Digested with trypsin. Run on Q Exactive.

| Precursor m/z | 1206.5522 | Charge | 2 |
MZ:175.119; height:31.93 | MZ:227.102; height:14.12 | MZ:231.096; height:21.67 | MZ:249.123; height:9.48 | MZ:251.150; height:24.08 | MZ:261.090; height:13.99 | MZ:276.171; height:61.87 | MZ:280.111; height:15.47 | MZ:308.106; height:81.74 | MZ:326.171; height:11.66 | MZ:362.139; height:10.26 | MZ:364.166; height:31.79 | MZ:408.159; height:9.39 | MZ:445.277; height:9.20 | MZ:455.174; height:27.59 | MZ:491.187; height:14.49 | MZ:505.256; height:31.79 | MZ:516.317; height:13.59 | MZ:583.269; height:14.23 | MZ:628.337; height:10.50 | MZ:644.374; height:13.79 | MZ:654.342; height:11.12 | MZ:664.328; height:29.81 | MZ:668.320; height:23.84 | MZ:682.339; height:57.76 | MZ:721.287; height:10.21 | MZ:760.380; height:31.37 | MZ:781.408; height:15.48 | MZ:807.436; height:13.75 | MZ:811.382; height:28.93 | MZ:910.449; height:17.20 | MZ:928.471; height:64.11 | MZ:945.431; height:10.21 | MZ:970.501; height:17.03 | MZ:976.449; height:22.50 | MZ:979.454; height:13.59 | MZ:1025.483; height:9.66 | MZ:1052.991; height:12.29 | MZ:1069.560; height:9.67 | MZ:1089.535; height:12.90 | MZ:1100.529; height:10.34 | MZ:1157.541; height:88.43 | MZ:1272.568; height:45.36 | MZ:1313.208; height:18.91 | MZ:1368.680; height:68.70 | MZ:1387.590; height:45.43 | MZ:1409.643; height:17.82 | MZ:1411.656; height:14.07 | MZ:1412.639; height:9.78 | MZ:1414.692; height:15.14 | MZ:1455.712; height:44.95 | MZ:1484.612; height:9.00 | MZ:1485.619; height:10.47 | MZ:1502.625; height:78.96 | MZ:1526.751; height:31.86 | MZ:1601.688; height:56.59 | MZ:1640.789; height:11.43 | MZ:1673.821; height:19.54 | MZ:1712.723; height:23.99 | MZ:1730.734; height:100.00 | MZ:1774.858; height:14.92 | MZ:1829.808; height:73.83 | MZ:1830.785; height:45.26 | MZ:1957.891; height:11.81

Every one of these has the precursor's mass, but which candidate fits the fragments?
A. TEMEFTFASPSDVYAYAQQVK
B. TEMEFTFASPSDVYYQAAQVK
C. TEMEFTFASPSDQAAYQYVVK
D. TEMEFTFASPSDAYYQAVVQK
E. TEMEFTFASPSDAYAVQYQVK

Candidate B, TEMEFTFASPSDVYYQAAQVK.

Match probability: 0.99
Interpreted peaks:
  231.10 b2
  362.14 b3
  445.28 y4
  491.19 b4
  516.32 y5
  644.37 y6
  721.29 b6-H2O
  807.44 y7
  970.50 y8
  1069.56 y9
  1368.68 y12
  1455.71 y13
  1526.75 y14
  1673.82 y15
  1774.86 y16